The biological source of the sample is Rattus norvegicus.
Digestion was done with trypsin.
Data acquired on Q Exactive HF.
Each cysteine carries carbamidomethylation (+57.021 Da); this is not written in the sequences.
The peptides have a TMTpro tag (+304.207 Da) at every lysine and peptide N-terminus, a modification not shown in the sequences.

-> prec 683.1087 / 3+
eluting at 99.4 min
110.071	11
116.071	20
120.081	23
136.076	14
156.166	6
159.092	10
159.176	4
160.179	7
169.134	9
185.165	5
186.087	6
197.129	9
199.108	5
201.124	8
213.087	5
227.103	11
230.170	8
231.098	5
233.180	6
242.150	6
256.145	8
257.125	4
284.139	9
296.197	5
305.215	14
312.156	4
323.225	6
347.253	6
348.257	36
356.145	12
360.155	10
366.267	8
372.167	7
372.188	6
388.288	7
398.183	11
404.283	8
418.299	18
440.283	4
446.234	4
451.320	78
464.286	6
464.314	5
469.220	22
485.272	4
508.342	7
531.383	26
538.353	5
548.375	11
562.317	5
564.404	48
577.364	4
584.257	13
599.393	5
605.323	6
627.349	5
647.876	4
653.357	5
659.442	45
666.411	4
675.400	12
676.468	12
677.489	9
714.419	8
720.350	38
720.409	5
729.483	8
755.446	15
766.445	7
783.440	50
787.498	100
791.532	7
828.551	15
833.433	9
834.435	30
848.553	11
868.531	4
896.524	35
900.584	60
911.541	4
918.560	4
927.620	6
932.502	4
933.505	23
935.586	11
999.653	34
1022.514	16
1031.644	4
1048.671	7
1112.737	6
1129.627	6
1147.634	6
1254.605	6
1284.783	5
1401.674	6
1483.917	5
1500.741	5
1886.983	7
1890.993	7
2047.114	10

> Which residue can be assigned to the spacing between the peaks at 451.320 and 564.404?
The residue matching the gap of 113.084 is leucine or isoleucine (L/I), residue mass 113.084.

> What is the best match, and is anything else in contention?
LLQQLVLSGNLIK
Chance of being right: 0.99

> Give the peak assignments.
305.22 is tag ion | 372.19 is internal LSGN | 418.30 is b1 | 451.32 is y1 | 531.38 is b2 | 564.40 is y2 | 659.44 is b3 | 677.49 is y3 | 787.50 is b4 | 791.53 is y4 | 848.55 is y5 | 900.58 is b5 | 918.56 is y6-17 | 935.59 is y6 | 999.65 is b6 | 1031.64 is y7-17 | 1048.67 is y7 | 1112.74 is b7 | 1483.92 is b11
Looks chimeric with: GNEDIVITVVPEEIDP, 3+, precursor 681.70. Ions: 116.07 is y1 | 231.10 is y2 | 605.32 is b3 | 720.35 is b4 | 833.43 is b5 | 932.50 is b6